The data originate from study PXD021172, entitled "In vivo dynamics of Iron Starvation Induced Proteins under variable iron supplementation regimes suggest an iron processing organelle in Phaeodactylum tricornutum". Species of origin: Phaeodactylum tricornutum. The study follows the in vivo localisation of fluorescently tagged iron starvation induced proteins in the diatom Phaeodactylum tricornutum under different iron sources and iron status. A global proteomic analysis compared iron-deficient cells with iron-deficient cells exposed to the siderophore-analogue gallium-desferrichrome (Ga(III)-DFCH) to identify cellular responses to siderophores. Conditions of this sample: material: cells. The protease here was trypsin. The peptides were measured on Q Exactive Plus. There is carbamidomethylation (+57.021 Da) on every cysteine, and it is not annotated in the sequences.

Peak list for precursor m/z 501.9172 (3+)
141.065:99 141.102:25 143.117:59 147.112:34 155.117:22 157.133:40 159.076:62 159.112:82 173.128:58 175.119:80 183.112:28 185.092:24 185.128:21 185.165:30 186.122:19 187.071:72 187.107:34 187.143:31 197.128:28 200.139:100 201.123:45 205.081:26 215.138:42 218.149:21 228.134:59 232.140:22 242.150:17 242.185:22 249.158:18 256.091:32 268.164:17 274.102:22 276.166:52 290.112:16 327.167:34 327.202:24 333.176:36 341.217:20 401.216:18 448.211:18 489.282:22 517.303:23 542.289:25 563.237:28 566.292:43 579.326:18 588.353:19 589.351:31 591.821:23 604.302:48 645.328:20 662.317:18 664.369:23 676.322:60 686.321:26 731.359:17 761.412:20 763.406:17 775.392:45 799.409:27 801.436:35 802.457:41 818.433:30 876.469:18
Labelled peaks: a2 at 159.076, b2 at 187.071, y2 at 205.081, b3-H2O at 256.091, b3 at 274.102, y3 at 333.176, y7^2+ at 401.216, y5 at 517.303, y10^2+ at 566.292, y6 at 664.369, y7 at 801.436
ID: ADSVTTQHFALKAD
How sure: firm, 99%
Mods: none
Formula: C65H102N18O23
Calculated monoisotopic mass: 1502.7365 Da
Error: -4.5 ppm
Matched intensity: 18%
Residues whose order the peaks leave open: A1-D2, T5-Q7, A10-L11, A13-D14